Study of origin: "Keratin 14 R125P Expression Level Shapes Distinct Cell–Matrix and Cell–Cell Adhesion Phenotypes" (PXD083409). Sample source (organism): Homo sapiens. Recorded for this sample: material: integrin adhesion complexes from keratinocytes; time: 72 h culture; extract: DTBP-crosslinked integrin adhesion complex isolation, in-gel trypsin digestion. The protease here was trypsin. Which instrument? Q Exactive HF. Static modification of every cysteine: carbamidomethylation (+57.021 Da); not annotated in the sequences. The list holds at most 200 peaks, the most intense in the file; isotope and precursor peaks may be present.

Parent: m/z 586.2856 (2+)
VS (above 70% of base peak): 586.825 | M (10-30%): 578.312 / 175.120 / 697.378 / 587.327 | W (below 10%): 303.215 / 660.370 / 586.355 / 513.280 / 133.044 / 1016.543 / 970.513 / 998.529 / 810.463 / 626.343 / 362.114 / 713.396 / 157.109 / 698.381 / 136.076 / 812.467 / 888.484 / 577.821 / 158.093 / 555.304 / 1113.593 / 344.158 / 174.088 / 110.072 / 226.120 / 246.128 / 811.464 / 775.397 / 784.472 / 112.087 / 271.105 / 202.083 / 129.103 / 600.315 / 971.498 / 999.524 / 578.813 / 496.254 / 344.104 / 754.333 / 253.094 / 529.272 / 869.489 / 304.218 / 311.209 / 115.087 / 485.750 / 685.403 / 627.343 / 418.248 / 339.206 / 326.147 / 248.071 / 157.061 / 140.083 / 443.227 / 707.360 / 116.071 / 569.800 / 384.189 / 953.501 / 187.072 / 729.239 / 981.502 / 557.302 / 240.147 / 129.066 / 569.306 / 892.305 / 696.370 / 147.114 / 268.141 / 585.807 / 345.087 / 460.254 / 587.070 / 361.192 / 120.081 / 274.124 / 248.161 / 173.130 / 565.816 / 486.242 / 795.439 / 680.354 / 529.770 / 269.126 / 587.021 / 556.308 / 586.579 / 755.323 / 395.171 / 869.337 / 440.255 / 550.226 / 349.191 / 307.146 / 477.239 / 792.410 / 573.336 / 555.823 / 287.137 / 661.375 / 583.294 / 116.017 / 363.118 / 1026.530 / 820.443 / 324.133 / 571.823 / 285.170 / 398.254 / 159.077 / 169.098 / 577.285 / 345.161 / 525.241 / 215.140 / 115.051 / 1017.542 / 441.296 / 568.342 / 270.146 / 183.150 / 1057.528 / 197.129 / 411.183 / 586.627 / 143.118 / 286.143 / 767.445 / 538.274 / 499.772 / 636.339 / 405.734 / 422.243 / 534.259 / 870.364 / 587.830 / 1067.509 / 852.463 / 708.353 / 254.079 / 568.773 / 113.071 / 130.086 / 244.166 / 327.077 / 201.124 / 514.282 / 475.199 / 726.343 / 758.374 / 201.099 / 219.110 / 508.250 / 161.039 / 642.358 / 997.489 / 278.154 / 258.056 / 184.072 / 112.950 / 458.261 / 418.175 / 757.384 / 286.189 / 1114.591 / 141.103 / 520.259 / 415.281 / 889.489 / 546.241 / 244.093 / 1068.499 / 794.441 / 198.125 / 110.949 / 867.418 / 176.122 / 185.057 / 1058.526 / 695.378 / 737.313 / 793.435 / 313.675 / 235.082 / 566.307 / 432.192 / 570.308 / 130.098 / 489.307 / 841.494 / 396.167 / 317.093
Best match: NSCIAAHDKR
Confidence: 99%
Formula: C46H78N18O16S
Error: +0.2 ppm
Explained intensity: 26%
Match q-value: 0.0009
Protein: Transforming growth factor-beta-induced protein ig-h3 (TGFBI, Q15582)
Specificity: one end was not made by the enzyme
Fragment ions: 175.120 -> y1, 303.215 -> y2, 418.248 -> y3, 555.304 -> y4, 626.343 -> y5, 313.675 -> y5^2, 697.378 -> y6, 349.191 -> y6^2, 810.463 -> y7, 405.734 -> y7^2, 485.750 -> y8^2, 1057.528 -> y9, 529.272 -> y9^2, 202.083 -> b2, 362.114 -> b3, 475.199 -> b4, 546.241 -> b5, 754.333 -> b7, 157.109 -> y1-H2O, 158.093 -> y1-NH3, 286.189 -> y2-NH3, 538.274 -> y4-NH3, 680.354 -> y6-NH3, 793.435 -> y7-NH3, 477.239 -> y8-NH3^2, 520.259 -> y9-H2O^2, 184.072 -> b2-H2O, 185.057 -> b2-NH3, 344.104 -> b3-H2O, 345.087 -> b3-NH3, 737.313 -> b7-NH3, 174.088 -> a2, 726.343 -> a7, 577.285 -> precursor-H2O^2, 324.133 -> int AHD, 345.161 -> int CIA, 395.171 -> int AAHD, 432.192 -> int SCIA, 110.072 -> imm(H), 112.087 -> imm(R-NH3), 133.044 -> imm(C(cam)), 176.122 -> y1 isotope, 304.218 -> y2 isotope, 363.118 -> b3 isotope, 529.770 -> y9^2 isotope, 556.308 -> y4 isotope, 627.343 -> y5 isotope, 698.381 -> y6 isotope, 811.464 -> y7 isotope, 1058.526 -> y9 isotope